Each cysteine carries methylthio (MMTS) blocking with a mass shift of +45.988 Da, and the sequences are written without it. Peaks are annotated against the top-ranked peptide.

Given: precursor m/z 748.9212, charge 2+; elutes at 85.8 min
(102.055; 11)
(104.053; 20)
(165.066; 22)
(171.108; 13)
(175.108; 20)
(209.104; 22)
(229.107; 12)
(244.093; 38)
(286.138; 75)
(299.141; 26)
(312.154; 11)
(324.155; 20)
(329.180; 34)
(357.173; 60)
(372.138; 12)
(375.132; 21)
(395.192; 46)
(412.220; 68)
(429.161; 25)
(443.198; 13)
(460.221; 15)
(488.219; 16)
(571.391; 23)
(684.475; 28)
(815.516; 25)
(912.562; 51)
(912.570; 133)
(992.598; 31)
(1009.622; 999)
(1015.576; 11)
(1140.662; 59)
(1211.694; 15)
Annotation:
y5	571.391
y6 +L	684.475
y7 +M	815.516
y8 +P	912.570
y9 +P	1009.622
y10 +M	1140.662
y11 +A	1211.694
b3 +LGD	286.138
b4 +A	357.173
b5 +M	488.219
y9-NH3	992.598
a4	329.180
a5	460.221
internal-GDA	244.093
internal-GDAM	375.132
immonium M	104.053
Putative peptide: LGDAMPPMLALVLR - 0.99
Mods: none | Elemental formula: C67H117N17O17S2 | Monoisotopic mass: 1495.8255 Da | Share of listed intensity explained: 81% | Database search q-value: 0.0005 | Observed mass: 1495.828 Da | Cleavage: one end was not made by the enzyme | Order taken from the database: L1-D3, A10-R14

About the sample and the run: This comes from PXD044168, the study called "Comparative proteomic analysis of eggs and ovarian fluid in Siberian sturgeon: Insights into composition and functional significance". Origin (species): Acipenser baerii. The peptides result from digestion with trypsin. The peptides were measured on Orbitrap Exploris 480.